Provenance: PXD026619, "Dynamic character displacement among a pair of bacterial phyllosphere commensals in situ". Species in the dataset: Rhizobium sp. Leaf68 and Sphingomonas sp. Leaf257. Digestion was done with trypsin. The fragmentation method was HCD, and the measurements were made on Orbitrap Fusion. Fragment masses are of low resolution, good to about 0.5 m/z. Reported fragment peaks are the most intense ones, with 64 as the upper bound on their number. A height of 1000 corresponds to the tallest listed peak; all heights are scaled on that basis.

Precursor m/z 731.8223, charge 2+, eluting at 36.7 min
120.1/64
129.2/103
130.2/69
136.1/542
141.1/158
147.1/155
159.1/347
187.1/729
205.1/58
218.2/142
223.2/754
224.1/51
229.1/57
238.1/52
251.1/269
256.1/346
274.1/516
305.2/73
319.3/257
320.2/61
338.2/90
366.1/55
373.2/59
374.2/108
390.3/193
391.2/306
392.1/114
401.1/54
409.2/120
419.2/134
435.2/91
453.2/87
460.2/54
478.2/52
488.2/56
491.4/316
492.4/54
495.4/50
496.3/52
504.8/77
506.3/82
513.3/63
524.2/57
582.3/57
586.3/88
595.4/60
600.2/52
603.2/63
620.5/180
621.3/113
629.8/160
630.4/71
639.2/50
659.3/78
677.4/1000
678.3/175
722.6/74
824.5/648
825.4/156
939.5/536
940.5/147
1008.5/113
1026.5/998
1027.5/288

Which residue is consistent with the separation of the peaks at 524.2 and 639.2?
The spacing comes out at 115.0. That corresponds to aspartate (D), residue mass 115.0.

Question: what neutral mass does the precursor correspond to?
Applying (m/z − 1.00728) × 2 yields 1461.630 Da.

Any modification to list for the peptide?
No modification to report.

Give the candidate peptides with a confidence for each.
GESYSDFGETATAK (firm)

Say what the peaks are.
| m/z | ion |
|---|---|
| 120.1 | imm F |
| 129.2 | y1-H2O |
| 136.1 | imm Y |
| 147.1 | y1 |
| 159.1 | a2 |
| 187.1 | b2 |
| 218.2 | y2 |
| 256.1 | b3-H2O |
| 274.1 | b3 |
| 319.3 | y3 |
| 373.2 | y4-NH3 |
| 390.3 | y4 |
| 409.2 | a4 |
| 419.2 | b4-H2O |
| 491.4 | y5 |
| 492.4 | y5 13C |
| 496.3 | a5 |
| 506.3 | b5-H2O |
| 524.2 | b5 |
| 595.4 | y11^2 |
| 620.5 | y6 |
| 639.2 | b6 |
| 659.3 | y7-H2O |
| 677.4 | y7 |
| 678.3 | y7 13C |
| 824.5 | y8 |
| 825.4 | y8 13C |
| 939.5 | y9 |
| 940.5 | y9 13C |
| 1008.5 | y10-H2O |
| 1026.5 | y10 |
| 1027.5 | y10 13C |

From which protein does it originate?
TonB-dependent receptor (N4G62_01805, A0ABU5LLF3, Sphingomonas sanguinis), residues 493 to 506.